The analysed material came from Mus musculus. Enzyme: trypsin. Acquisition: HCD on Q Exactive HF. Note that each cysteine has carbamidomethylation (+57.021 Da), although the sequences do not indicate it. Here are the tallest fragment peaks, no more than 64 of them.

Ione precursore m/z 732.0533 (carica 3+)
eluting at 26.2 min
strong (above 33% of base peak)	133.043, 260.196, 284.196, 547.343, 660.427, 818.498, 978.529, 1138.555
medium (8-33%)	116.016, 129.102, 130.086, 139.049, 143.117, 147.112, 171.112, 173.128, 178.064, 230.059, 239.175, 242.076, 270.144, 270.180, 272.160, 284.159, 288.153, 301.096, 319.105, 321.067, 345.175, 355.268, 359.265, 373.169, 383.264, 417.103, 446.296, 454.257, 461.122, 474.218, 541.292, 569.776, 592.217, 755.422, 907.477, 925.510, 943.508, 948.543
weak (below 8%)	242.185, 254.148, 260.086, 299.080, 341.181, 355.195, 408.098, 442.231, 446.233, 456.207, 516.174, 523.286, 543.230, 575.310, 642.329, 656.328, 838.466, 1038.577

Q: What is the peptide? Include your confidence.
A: LGLVN[Deamidated]SGLTSICCSALTSVLK (probable)

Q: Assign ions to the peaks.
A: 133.043: imm. C(cam), 284.196: b(3), 818.498: y(8), 978.529: y(9), 660.427: y(6), 1138.555: y(10), 547.343: y(5), 260.196: y(2), 446.296: y(4), 147.112: y(1), 130.086: y(1)-NH3, 270.144: int TSV-H2O, 171.112: b(2), 359.265: y(3), 321.067: int CC, 129.102: y(1)-H2O, 355.268: a(4), 383.264: b(4), 319.105: int CSA, 143.117: a(2), 288.153: int TSV, 373.169: int N[Deamidated]SGL, 242.076: int N[Deamidated]SG-H2O, 569.776: y(10)++, 943.508: b(10), 301.096: int CSA-H2O, 272.160: int GLT, 270.180: int GLV, 755.422: b(8), 254.148: int GLT-H2O, 260.086: int N[Deamidated]SG, 408.098: int CCS, 838.466: b(9)-H2O, 1038.577: b(11)-H2O, 242.185: y(2)-H2O